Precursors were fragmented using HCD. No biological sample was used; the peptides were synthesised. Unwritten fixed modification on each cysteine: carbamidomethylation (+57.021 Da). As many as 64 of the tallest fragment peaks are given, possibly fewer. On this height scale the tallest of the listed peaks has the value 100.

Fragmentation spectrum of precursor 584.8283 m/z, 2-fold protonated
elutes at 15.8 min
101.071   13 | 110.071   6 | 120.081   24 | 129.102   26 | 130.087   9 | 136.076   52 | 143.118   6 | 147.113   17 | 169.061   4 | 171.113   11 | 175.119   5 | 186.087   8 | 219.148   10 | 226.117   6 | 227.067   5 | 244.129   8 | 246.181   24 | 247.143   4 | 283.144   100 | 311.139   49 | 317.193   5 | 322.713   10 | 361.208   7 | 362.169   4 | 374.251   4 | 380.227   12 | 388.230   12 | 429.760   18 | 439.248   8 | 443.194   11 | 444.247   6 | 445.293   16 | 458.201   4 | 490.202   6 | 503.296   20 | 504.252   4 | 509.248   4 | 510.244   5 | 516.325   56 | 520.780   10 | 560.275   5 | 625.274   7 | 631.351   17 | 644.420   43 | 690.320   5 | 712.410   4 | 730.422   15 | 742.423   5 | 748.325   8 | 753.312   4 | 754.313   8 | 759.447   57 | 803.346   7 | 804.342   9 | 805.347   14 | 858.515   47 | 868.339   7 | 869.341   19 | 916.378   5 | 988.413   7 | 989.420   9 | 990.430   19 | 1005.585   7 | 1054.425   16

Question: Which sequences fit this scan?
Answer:
1. YFVDKAAARK - firm, 99%

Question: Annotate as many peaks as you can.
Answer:
a(2)	283.144
y(7)	759.447
y(5)	516.325
Imm-Y	136.076
b(2)	311.139
y(8)	858.515
y(6)	644.420
y(1)-H2O	129.102
Imm-F	120.081
y(9)(2+)	503.296
y(8)(2+)	429.760
y(1)	147.113
y(7)(2+)	380.227
y(6)(2+)	322.713
int(FV-CO)	219.148
y(1)-NH3	130.087
int(DK)	244.129
y(9)	1005.585
y(7)-NH3	742.423
int(FV)	247.143
int(FVD)	362.169
y(3)	374.251

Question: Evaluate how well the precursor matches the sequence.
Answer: The error is +1.7 ppm, given a calculated m/z of 584.8273.

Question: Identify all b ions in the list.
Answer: b2.

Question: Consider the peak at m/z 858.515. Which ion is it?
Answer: Peak m/z 858.515 -> y(8): the last 8 residues (VDKAAARK), charge 1+.